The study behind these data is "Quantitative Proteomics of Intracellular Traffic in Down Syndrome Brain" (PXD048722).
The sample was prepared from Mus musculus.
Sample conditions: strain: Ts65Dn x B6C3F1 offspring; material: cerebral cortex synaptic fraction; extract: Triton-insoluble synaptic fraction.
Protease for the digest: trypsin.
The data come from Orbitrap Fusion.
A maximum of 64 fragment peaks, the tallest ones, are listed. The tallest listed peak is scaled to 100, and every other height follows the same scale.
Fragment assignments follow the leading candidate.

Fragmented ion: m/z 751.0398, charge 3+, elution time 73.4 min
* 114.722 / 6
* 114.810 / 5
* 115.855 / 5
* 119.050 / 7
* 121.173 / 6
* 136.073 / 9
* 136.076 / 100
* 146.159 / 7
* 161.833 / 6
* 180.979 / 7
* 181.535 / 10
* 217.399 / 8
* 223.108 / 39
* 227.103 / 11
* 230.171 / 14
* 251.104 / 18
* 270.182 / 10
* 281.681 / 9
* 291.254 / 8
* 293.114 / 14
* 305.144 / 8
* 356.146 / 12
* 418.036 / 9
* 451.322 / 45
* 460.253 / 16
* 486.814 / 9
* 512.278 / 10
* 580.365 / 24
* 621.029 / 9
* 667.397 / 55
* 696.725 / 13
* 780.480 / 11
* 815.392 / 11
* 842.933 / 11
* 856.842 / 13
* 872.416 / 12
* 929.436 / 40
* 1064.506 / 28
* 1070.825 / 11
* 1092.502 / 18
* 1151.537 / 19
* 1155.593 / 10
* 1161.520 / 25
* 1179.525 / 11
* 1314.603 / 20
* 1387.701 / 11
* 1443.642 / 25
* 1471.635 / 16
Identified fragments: imm(Y) at 136.076, int. YS-CO at 223.108, int. PE at 227.103, int. YS at 251.104, y(2)-H2O(2+) at 281.681, int. YE at 293.114, int. PEE at 356.146, y(1) at 451.322, b(4) at 460.253, y(2) at 580.365, y(3) at 667.397, y(4) at 780.480, b(7) at 815.392, b(8) at 872.416, b(9) at 929.436, a(10) at 1064.506, b(10) at 1092.502, a(11) at 1151.537, b(11)-H2O at 1161.520, b(11) at 1179.525, a(13) at 1443.642, b(13) at 1471.635
Assignment: TTRTPEEGGYSYEISEK(+304.21)
Confidence: 99%
Mods: a TMTpro tag on K17; Chemical formula: C91[13C]7H152N22[15N]2O36; Monoisotopic mass: 2250.0977 Da; Precursor mass error: -0.0 ppm; Matched intensity: 70%; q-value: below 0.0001; From protein: Microtubule-associated protein 1B (Map1b, P14873); Protein positions: 1942-1958; Organism: Mus musculus; Precursor neutral mass: 2250.098 Da; Order not fixed by the main ion series: T1-T4, P5-E7, Y12-E13